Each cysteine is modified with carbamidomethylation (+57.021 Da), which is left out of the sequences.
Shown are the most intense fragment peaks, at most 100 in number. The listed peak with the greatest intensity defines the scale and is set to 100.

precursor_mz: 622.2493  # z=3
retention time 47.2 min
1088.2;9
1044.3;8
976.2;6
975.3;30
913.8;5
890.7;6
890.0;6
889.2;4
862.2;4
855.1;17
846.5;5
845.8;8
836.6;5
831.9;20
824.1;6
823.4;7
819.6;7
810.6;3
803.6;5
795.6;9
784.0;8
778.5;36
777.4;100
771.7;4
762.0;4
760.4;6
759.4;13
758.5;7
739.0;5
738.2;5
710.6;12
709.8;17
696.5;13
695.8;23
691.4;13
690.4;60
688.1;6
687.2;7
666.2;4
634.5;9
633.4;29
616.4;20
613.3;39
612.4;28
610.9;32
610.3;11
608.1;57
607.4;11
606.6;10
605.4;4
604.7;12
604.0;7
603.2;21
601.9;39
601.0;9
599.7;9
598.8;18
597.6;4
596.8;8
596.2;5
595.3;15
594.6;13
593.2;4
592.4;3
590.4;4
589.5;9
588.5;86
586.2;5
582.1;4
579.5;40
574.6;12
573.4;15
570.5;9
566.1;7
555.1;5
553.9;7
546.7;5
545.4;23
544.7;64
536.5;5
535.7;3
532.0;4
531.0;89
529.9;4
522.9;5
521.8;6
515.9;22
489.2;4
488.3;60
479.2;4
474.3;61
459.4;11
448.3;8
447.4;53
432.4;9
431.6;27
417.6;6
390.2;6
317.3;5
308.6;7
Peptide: TEAQGEEDDAEGQDQDK (prob. 90%)
Mods: none
Monoisotopic mass: 1863.7242 Da
Precursor mass error: +1.0 ppm
Share of listed intensity explained: 25%
Bond coverage: 5 of 16
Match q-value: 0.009
Precursor neutral mass: 1863.726 Da
Order taken from the database: T1-D9, Q13-D14, Q15-K17
Assigned peaks: {"b11 2+": 588.5, "b9 2+": 488.3, "y6": 690.4, "b12-H2O 2+": 608.1, "b11-H2O 2+": 579.5, "b9": 975.3, "y5": 633.4, "y6 M+1": 691.4, "y5 M+1": 634.5, "y7": 819.6, "b9 M+1": 976.2, "y3": 390.2}

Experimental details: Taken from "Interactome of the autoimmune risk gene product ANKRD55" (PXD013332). The sample analysed here came from Homo sapiens. The sample: strain: HEK293; material: cells; genotype: untransfected (mock); extract: total protein extract, FLAG immunoprecipitate; method: nanoLC-MS/MS, LTQ Orbitrap XL, DDA CID. Enzyme used for proteolysis: trypsin. Fragmentation was done with CID. Low-resolution MS/MS; allow 0.5 m/z on fragment masses.